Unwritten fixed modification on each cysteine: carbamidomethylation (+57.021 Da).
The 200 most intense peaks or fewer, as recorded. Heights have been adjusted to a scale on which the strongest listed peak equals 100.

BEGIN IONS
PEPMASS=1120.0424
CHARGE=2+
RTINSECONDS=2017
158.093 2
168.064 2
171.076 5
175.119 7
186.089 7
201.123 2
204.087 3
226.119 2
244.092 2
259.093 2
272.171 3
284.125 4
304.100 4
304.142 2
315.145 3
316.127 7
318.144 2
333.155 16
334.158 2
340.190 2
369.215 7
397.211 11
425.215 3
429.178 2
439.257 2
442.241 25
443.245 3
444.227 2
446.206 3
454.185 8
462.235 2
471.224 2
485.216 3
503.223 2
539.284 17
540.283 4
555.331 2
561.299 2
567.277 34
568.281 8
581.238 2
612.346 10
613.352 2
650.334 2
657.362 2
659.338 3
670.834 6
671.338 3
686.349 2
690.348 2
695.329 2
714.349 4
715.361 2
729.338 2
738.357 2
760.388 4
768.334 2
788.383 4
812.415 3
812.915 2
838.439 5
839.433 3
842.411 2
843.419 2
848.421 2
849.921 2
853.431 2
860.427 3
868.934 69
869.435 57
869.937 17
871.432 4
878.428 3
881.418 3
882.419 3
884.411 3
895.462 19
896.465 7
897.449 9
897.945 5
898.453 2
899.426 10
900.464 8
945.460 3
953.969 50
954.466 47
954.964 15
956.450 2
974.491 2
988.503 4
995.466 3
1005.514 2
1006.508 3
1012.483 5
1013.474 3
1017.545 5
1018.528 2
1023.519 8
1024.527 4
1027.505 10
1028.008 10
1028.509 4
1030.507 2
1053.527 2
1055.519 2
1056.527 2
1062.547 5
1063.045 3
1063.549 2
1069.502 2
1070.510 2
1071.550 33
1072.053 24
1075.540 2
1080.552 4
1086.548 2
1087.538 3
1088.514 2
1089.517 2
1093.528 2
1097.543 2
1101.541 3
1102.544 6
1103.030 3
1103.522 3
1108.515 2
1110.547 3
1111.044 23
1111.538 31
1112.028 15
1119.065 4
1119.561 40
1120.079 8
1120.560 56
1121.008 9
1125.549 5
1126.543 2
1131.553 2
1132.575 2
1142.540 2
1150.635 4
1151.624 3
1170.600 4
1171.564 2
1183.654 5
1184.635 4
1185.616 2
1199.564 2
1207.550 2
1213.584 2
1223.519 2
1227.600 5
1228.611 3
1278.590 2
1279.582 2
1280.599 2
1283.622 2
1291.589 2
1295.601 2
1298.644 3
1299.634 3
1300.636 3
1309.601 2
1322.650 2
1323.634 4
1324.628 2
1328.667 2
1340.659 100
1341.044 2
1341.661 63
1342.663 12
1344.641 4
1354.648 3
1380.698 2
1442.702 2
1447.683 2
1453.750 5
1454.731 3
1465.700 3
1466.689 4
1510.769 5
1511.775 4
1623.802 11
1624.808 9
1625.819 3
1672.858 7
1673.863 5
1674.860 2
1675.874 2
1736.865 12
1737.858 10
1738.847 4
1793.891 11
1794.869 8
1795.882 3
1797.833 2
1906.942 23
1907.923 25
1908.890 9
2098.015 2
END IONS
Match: QGFP[Oxidation]GP[Oxidation]P[Oxidation]GLP[Oxidation]GFQGPEGLP[Oxidation]GPR (likely)
Observed mass: 2238.070 Da
Fragment assignments: 158.09: a(2), 171.08: P[Oxidation]G internal, 175.12: y(1), 186.09: b(2), 272.17: y(2), 284.13: P[Oxidation]GP[Oxidation] internal, 315.15: b(3)-H2O, 316.13: b(3)-NH3, 318.14: GFP[Oxidation] internal, 333.16: b(3), 334.16: b(3) M+1, 397.21: P[Oxidation]P[Oxidation]GL internal, 425.22: y(4)-NH3, 429.18: b(4)-NH3, 442.24: y(4), 443.25: y(4) M+1, 446.21: b(4), 485.22: b(5)-H2O, 503.22: b(5), 555.33: y(5), 567.28: P[Oxidation]GP[Oxidation]P[Oxidation]GL internal, 568.28: P[Oxidation]GP[Oxidation]P[Oxidation]GL internal M+1, 612.35: y(6), 613.35: y(6) M+1, 670.83: y(13)^2+, 671.34: y(13)^2+ M+1, 768.33: b(8)-H2O, 812.42: y(16)^2+, 812.92: y(16)^2+ M+1, 838.44: y(8), 860.43: y(17)-NH3^2+, 868.93: y(17)^2+, 869.44: y(17)^2+ M+1, 869.94: y(17)^2+ M+2, 871.43: a(9), 878.43: y(9)-NH3, 881.42: b(9)-H2O, 882.42: b(9)-H2O M+1, 895.46: y(9), 896.47: y(9) M+1, 897.45: y(18)^2+, 897.95: y(18)^2+ M+1, 898.45: y(18)^2+ M+2, 899.43: b(9), 945.46: y(19)-NH3^2+, 953.97: y(19)^2+, 954.47: y(19)^2+ M+1, 954.96: y(19)^2+ M+2, 995.47: b(10)-NH3, 1005.51: y(10)-H2O, 1006.51: y(10)-NH3, 1012.48: b(10), 1023.52: y(10), 1024.53: y(10) M+1, 1027.51: y(20)^2+, 1028.01: y(20)^2+ M+1, 1028.51: y(20)^2+ M+2, 1069.50: b(11), 1070.51: b(11) M+1, 1111.04: precursor-H2O^2+, 1111.54: precursor-H2O^2+ M+1, 1170.60: y(11), 1227.60: y(12), 1228.61: y(12) M+1, 1322.65: y(13)-H2O, 1323.63: y(13)-NH3, 1324.63: y(13)-NH3 M+1, 1340.66: y(13), 1341.66: y(13) M+1, 1342.66: y(13) M+2, 1344.64: b(13), 1453.75: y(14), 1510.77: y(15), 1511.78: y(15) M+1, 1623.80: y(16), 1624.81: y(16) M+1, 1625.82: y(16) M+2, 1736.87: y(17), 1737.86: y(17) M+1, 1738.85: y(17) M+2, 1793.89: y(18), 1797.83: b(18), 1906.94: y(19)

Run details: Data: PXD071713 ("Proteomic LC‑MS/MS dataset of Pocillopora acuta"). The sample under study is from Pocillopora acuta. The sample: material: whole larvae (pool of 10); time: stage 4 settler. Proteolytic enzyme: trypsin. MS2 spectra: HCD, acquired on Q Exactive HF.